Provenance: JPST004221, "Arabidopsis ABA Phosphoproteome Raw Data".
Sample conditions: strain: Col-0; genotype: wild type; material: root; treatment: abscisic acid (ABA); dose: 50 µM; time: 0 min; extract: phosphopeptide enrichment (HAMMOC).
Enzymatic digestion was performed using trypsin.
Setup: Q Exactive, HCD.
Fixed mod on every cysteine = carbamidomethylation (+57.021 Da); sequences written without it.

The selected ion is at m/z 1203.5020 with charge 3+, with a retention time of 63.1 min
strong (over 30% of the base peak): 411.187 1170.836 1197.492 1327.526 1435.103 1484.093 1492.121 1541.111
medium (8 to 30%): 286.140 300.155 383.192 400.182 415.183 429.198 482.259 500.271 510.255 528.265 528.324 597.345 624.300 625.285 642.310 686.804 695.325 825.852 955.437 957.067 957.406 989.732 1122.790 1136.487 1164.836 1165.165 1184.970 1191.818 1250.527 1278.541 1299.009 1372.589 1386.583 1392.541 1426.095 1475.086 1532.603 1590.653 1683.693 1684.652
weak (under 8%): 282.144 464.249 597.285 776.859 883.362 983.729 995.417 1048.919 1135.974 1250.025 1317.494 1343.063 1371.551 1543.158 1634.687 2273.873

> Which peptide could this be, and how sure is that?
EIGEVNPSEGPMGSESQDDYDNYERDS[Phospho]PQRK (0.99)

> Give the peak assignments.
y25^2 (1484.093), prec-H2O^3 (1197.492), y25-H3PO4^2 (1435.103), y22^2 (1327.526), prec-H3PO4^3 (1170.836), b4-H2O (411.187), y4 (528.324), b4 (429.198), y22-H3PO4^2 (1278.541), b6 (642.310), y5 (695.325), internal GEV (286.140), b5 (528.265), y29^3 (1122.790), y21^2 (1299.009), y10^2 (686.804), y21-H3PO4^2+i (1250.527), y27^2 (1590.653), y26-NH3^2 (1532.603), y25-H2O^2 (1475.086), b6-H2O (624.300), y19^2 (1184.970), a5 (500.271), b3 (300.155), y24-H3PO4^2 (1386.583), y12^2 (825.852), b5-H2O (510.255), y29^2 (1683.693), internal GEVN (400.182), b6-NH3 (625.285), y10 (1372.589), b9 (955.437), y5-H3PO4 (597.345), b3-H2O (282.144), y23-H3PO4^2 (1343.063), b10-NH3 (995.417), y19-H3PO4^2 (1135.974), y12-H3PO4^2 (776.859), y13^2 (883.362), y29-H3PO4^2 (1634.687), y21-H3PO4^2 (1250.025)